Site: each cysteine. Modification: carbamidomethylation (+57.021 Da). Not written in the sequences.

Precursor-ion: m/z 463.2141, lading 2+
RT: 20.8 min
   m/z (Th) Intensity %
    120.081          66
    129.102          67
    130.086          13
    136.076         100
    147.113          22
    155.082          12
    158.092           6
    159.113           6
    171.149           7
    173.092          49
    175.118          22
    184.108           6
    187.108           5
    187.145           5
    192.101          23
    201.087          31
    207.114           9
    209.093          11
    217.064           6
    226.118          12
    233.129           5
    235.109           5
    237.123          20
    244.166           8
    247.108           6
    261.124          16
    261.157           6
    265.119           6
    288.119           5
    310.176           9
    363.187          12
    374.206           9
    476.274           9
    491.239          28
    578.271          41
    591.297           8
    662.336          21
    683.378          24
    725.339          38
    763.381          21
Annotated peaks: 175.118 (y1 +R); 491.239 (y5); 578.271 (y6 +S); 725.339 (y7 +F); 201.087 (b2 +AE); 158.092 (y1-17); 173.092 (a2); 120.081 (immonium F)
Match: AEFSGGAMR
Est. probability: 0.98
PTMs: none; Chemical formula: C38H60N12O13S; Precursor mass error: +1.4 ppm; Share of listed intensity explained: 36%; Cleavages seen: 4 of 8; Protein's organism: Olea europaea; Measured neutral mass: 924.414 Da

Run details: Taxonomy: Olea europaea subsp. europaea. The study develops a workflow to analyse proteins and metabolites secreted by olive embryogenic cultures into their liquid conditioned medium, to explore factors affecting somatic embryogenesis competence. Secreted proteins were concentrated by lyophilization, precipitated, and identified by LC-MS/MS, while metabolites were profiled by NMR against fresh control medium. Conditions of this sample: strain: cultivar Galega vulgar, embryogenic line; material: conditioned culture medium (secretome). The enzyme used for digestion was trypsin. The measurements were made on Orbitrap Exploris 240.